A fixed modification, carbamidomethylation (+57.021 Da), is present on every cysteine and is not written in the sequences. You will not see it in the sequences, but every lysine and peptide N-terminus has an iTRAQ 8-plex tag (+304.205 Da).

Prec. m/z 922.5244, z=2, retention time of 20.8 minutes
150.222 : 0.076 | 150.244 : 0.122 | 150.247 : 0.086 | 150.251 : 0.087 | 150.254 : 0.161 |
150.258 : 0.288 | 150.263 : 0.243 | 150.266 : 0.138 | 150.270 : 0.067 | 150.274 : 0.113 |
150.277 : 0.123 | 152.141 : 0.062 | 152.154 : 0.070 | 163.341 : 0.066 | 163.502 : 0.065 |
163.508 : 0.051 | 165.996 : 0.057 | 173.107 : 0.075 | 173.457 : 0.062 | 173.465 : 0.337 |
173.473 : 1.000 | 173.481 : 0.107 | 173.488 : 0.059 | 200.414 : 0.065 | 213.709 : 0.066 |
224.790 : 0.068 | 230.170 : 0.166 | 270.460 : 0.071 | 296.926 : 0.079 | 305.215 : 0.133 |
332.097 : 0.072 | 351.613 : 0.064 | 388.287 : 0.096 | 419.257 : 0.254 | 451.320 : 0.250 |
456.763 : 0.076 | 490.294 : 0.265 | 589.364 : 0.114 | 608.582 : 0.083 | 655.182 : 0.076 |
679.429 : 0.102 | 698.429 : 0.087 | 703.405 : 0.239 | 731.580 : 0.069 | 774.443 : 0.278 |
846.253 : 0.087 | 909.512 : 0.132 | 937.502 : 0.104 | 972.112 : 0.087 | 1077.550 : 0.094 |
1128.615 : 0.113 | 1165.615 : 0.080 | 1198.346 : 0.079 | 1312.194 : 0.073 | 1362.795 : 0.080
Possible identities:
1) NAVNAYVELDK (secure)
Molecular formula: C68[13C]14H134N20[15N]2O25
Calculated mass: 1843.0301 Da
Backbone bonds with an ion: 8 of 10
Protein: Multiple RNA-binding domain-containing protein 1 (MRD1, Q06106)
Precursor neutral mass: 1843.034 Da
Fragment assignments: intact tag (305.215); b1 (419.257); y1 (451.320); b2 (490.294); b3 (589.364); y3 (679.429); b4 (703.405); b5 (774.443); a6 (909.512); b6 (937.502); b8 (1165.615)

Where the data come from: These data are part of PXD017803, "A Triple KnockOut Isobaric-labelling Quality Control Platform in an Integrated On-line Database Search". The material is from Saccharomyces cerevisiae. The protease here was trypsin. How were the ions fragmented? By HCD.